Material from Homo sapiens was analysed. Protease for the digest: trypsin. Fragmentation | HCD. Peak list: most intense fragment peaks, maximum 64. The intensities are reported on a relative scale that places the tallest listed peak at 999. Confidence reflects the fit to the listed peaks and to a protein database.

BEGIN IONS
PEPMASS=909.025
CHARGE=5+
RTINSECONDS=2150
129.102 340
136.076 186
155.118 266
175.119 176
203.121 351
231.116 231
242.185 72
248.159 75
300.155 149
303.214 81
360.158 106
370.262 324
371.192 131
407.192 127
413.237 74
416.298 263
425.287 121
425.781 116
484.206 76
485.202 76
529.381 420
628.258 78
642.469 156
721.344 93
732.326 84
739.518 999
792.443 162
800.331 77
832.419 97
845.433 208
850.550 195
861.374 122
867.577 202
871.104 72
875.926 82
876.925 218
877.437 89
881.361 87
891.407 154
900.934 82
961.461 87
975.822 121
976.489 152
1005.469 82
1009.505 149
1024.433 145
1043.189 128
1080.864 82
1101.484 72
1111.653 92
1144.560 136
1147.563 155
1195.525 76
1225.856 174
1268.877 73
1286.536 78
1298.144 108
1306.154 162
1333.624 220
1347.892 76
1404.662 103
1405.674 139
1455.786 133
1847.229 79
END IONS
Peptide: VMEEKDEYSSSETTGEKPEQNDDDTIKSQEEDQPIIIKR
Confidence: 99%
Modifications: none | Monoisotopic mass: 4540.0923 Da | Backbone bonds with an ion: 19 of 38 | Organism: Homo sapiens | Measured neutral mass: 4540.089 Da
Explained peaks: 175.119: y1, 303.214: y2, 416.298: y3, 529.381: y4, 642.469: y5, 739.518: y6, 370.262: y6++, 867.577: y7, 1111.653: y9, 1455.786: y12, 792.443: y13++, 1306.154: y22++, 871.104: y22+++, 975.822: y25+++, 1009.505: y26+++, 1043.189: y27+++, 231.116: b2, 360.158: b3, 732.326: b6, 861.374: b7, 1024.433: b8, 850.550: y7-NH3, 425.781: y7-NH3++, 203.121: a2, 242.185: int(IK), 136.076: immonium Y